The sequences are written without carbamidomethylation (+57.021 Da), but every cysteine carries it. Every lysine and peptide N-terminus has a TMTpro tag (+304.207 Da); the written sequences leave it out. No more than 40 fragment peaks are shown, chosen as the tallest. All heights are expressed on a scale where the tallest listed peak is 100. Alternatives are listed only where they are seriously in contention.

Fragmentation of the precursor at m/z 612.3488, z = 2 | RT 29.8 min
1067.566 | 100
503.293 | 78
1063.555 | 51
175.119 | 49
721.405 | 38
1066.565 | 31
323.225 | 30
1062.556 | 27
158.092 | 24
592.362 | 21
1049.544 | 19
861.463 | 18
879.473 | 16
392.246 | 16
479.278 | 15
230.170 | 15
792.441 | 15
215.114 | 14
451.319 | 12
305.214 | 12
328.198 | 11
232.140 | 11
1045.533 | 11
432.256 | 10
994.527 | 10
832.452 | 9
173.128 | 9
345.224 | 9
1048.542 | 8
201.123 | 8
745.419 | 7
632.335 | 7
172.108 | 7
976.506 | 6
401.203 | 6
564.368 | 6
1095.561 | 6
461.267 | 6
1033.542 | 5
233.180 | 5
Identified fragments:
m/z 175.119: y1 +R
m/z 232.140: y2 +G
m/z 345.224: y3 +L
m/z 432.256: y4 +S
m/z 503.293: y5 +A
m/z 632.335: y6 +E
m/z 745.419: y7 +L
m/z 832.452: y8 +S
m/z 392.246: b1 +S
m/z 479.278: b2 +S
m/z 592.362: b3 +L
m/z 721.405: b4 +E
m/z 792.441: b5 +A
m/z 879.473: b6 +S
m/z 158.092: y1-NH3
m/z 215.114: y2-NH3
m/z 328.198: y3-NH3
m/z 461.267: b2-H2O
m/z 861.463: b6-H2O
m/z 564.368: a3
m/z 173.128: internal SL-CO
m/z 201.123: internal SL
m/z 401.203: internal SLEA
m/z 305.214: intact tag
Leading candidate: SSLEASLGR (confident, 99%)
Mods: only the fixed ones; Elemental formula: C45[13C]7H91N13[15N]2O18; Calculated monoisotopic mass: 1222.6842 Da; Error: -0.9 ppm; Bond coverage: 8 of 8; Species: Rattus norvegicus

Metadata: Sample source (organism): Rattus norvegicus. Recorded for this sample: material: whole brain. Protein cleavage by trypsin. Mass spectrometer Orbitrap Fusion, fragmentation HCD.